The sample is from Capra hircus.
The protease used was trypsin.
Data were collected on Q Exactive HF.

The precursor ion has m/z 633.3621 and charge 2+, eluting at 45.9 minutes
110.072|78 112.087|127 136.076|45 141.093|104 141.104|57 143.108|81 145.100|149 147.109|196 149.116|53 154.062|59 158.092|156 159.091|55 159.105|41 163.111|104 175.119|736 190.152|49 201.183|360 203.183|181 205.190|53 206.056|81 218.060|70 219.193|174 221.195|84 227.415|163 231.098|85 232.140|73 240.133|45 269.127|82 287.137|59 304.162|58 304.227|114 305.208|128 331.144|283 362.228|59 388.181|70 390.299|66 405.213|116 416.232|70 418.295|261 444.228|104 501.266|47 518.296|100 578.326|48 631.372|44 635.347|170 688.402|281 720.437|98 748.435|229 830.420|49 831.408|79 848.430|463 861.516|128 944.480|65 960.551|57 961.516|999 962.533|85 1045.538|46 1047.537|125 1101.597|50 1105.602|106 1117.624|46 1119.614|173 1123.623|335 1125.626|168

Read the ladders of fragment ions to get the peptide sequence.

Given a precursor m/z of 633.3621 and a charge of 2+, the neutral mass equals 1264.710 Da.

y ladder from the C-terminus, baseline water + proton = 19.018:
y1 175.119: +156.101 = R
y2 304.162: +129.043 = E
y3 405.213: +101.051 = T
y4 518.296: +113.083 = L/I
y5 631.372: +113.076 = L/I
y6 688.402: +57.030 = G
y7 848.430: +160.028 = C(+57.02)
From the final y ion to the whole peptide (MH+): 417.29 = L/I with the terminal +304.21

The b ions, taken from the N-terminus, build up from a proton (1.007):
b1 418.295: +417.288 = L/I with the terminal +304.21
b2 578.326: +160.031 = C(+57.02)
b3 635.347: +57.021 = G
b4 748.435: +113.088 = L/I
b5 861.516: +113.081 = L/I
What remains between the final b ion and the whole peptide (MH+, less water)? 386.19 = a gap of unknown composition

With a calculated mass of 1264.712 Da, [iTRAQ8plex]-LC[Carbamidomethyl]GLLTER is the matched peptide. Note that the steps do not separate L from I.

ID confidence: 99%
Fragment matches: 175.119 y(1), 304.162 y(2), 405.213 y(3), 518.296 y(4), 631.372 y(5), 688.402 y(6), 848.430 y(7), 418.295 b(1), 578.326 b(2), 635.347 b(3), 748.435 b(4), 861.516 b(5), 158.092 y(1)-NH3, 287.137 y(2)-NH3, 388.181 y(3)-NH3, 501.266 y(4)-NH3, 830.420 y(7)-H2O, 831.408 y(7)-NH3, 390.299 a(1), 720.437 a(4), 331.144 C[Carbamidomethyl]GL internal, 444.228 C[Carbamidomethyl]GLL internal, 112.087 imm R-NH3